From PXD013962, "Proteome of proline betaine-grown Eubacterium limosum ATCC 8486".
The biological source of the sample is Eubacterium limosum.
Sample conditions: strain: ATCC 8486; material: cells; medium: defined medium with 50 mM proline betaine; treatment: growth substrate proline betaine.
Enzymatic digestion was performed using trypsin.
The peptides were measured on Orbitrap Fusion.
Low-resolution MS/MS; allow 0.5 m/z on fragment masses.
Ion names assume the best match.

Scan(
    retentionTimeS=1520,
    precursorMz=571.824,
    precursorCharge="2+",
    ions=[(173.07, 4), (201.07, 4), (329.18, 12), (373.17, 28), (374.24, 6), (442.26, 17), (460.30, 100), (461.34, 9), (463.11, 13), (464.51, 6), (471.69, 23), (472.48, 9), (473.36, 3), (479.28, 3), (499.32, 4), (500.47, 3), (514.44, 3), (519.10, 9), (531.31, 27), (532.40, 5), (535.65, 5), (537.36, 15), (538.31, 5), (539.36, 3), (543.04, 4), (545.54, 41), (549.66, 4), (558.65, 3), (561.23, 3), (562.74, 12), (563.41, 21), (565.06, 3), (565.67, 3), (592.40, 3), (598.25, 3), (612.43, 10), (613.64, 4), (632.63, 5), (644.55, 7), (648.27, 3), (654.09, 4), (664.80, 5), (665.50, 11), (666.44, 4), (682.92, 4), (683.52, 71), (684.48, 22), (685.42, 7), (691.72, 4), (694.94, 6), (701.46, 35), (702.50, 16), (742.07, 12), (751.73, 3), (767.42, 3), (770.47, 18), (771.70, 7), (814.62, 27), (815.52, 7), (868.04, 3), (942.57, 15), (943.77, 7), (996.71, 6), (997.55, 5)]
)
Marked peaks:
- y3, 373.17
- y4, 460.30
- y5, 531.31
- y7, 701.46
- y8, 814.62
- y9, 942.57
- y9^2+, 471.69
- b2, 201.07
- b3, 329.18
- b4, 442.26
- b5, 499.32
- b6, 612.43
- b7, 683.52
- b8, 770.47
- b10, 996.71
- b7-18, 665.50
- precursor-18^2+, 562.74
- y3 M+1, 374.24
- y4 M+1, 461.34
- y5 M+1, 532.40
- b7 M+1, 684.48
- y7 M+1, 702.50
- y8 M+1, 815.52
- b10 M+1, 997.55
Hits:
* SLQIGLASPEK: 99%
PTMs: none | Formula: C50H87N13O17 | Monoisotopic mass: 1141.6343 Da | Matched intensity: 65% | From protein: DNA-directed RNA polymerase subunit beta' (rpoC, A0ABT5US91) | Residues: 10-20 | Precursor neutral mass: 1141.633 Da | Order taken from the database: S1-L2, P9-E10